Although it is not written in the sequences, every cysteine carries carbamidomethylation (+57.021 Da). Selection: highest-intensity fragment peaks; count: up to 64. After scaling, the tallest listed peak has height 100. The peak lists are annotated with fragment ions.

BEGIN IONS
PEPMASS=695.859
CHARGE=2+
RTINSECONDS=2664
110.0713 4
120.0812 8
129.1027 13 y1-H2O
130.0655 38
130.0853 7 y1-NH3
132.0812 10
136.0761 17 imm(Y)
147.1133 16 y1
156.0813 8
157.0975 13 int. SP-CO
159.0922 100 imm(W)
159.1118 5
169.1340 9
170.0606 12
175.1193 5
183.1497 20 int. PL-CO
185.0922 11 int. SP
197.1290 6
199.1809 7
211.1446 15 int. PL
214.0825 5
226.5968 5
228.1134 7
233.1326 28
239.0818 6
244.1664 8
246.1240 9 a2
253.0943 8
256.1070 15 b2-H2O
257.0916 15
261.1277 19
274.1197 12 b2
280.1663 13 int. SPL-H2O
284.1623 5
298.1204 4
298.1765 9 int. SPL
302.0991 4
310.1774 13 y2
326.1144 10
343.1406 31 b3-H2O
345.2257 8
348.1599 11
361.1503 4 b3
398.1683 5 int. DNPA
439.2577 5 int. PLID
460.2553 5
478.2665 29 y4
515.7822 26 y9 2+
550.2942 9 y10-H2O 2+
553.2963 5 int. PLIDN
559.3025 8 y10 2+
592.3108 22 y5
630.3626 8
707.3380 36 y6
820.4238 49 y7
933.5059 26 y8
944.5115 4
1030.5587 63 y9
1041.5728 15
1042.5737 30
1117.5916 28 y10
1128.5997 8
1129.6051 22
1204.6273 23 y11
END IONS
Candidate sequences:
1. WSSPLIDNPAYK (confident, 99%)
Calculated monoisotopic mass: 1389.6929 Da; Intensity explained: 65%; Cleavages seen: 10 of 11; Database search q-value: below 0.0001
Likely co-fragmented peptide: M(ox)ISPSNIAVDIGR/2 at m/z 694.87, with y1 175.1193, b2 261.1277, y3 345.2257, b3 348.1599, y4 460.2553, y6 630.3626, y10 1041.5728, y11 1128.5997

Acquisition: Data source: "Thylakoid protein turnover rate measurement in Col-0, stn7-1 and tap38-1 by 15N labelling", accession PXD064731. The sample was obtained from Arabidopsis thaliana. The proteins were cleaved with trypsin. Instrument = Orbitrap Exploris 240; fragmentation = HCD.